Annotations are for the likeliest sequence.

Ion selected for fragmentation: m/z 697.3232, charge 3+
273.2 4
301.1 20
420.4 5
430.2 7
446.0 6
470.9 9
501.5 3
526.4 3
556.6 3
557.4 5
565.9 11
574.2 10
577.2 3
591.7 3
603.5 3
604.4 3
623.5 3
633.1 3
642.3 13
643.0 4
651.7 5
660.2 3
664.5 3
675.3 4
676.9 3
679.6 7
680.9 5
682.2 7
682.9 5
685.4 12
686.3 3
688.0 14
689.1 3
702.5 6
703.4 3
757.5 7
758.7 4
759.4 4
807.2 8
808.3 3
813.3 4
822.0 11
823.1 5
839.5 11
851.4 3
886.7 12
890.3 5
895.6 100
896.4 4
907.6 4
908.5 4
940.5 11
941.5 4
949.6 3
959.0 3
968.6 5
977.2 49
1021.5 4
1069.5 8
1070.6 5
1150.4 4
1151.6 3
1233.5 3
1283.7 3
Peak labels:
273.2 → a2
301.1 → b2
430.2 → b3-18
470.9 → y8^2
574.2 → y5
577.2 → b4
642.3 → y11^2
685.4 → y6-17
686.3 → y6-17 13C
702.5 → y6
703.4 → y6 13C
757.5 → y13^2
807.2 → b6
808.3 → b6 13C
822.0 → y14^2
839.5 → y7
851.4 → b14^2
886.7 → y15-18^2
890.3 → b7-18
895.6 → y15^2
940.5 → y8
941.5 → y8 13C
977.2 → y16^2
1021.5 → b8
1069.5 → y9
1070.6 → y9 13C
1150.4 → b9
1151.6 → b9 13C
1283.7 → y11
Shortlist:
  HYFEDDTIETHQQGITR, probability 99%
Modifications: none
Bond coverage: 11 of 16
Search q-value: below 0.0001
Source protein: Nuclease SbcCD subunit D (sbcD, A6QGP7)
Taxon: Staphylococcus aureus
Residues whose order the peaks leave open: T7-I8, Q13-G14, I15-R17

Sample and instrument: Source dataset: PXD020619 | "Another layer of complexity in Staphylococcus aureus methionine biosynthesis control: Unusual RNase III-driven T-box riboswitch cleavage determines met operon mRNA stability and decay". The sample was prepared from Staphylococcus aureus subsp. aureus str. Newman. Glass-bead lysis, TCEP reduction, iodoacetamide alkylation, tryptic in-solution digest, C18 ZipTip desalting; nanoLC (20 cm C18, 180 min acetonitrile gradient) on Orbitrap Elite/Velos Pro, full scan at 60,000 resolution, top-20 CID MS/MS in ion trap. Recorded for this sample: strain: Newman; material: cells; medium: chemically defined medium without methionine; treatment: methionine addition after methionine deprivation; dose: 10 mM methionine; time: 240 min after methionine addition; method: Orbitrap Elite, label-free. Proteolysis was carried out with trypsin. Dissociation method: CID. Fragment masses are of low resolution, good to about 0.5 m/z.